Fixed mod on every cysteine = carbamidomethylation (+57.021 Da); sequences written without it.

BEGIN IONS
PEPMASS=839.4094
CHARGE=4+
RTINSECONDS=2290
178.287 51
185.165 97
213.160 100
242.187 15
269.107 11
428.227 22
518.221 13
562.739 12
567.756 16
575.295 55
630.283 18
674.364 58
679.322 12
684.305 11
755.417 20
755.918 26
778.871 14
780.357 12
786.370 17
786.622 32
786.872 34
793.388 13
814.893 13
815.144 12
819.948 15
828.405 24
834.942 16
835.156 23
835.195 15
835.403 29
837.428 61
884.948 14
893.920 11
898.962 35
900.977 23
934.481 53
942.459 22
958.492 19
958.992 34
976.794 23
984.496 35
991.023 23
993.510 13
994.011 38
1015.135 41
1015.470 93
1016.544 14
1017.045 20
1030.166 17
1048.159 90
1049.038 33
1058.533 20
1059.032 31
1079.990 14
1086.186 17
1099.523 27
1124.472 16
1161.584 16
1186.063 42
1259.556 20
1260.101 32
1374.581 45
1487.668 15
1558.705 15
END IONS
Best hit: VLVDGAQAVMHHPVDVQALDCDFYVFSGHK [90%]
Chemical formula: C150H224N40O44S2
Theoretical neutral mass: 3353.5962 Da
Share of listed intensity explained: 61%
Protein match: Cysteine desulfurase (sufS, Q7ADI4)
Location: 197-226
Taxon: Escherichia coli
Precursor neutral mass: 3353.608 Da
Assigned peaks: [(428.227, "y4"), (575.295, "y5"), (674.364, "y6"), (837.428, "y7"), (984.496, "y8"), (1099.523, "y9"), (1259.556, "y10"), (630.283, "y10^2"), (1374.581, "y11"), (1487.668, "y12"), (1558.705, "y13"), (976.794, "y26^3"), (1015.135, "y27^3"), (1048.159, "y28^3"), (786.370, "y28^4"), (213.160, "b2"), (898.962, "b17^2"), (934.481, "b18^2"), (991.023, "b19^2"), (1186.063, "b22^2"), (185.165, "a2"), (835.156, "precursor-17^4"), (269.107, "internal-MH"), (786.622, "y28^4 M+1"), (786.872, "y28^4 M+2"), (835.403, "precursor-17^4 M+1"), (1015.470, "y27^3 M+1")]

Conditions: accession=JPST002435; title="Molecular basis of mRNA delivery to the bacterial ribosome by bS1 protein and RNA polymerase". Source organism: Escherichia coli. Recorded for this sample: fraction: peptide SEC fraction 6. The peptides come from proteins digested with trypsin. These are HCD spectra acquired on Orbitrap Fusion Lumos.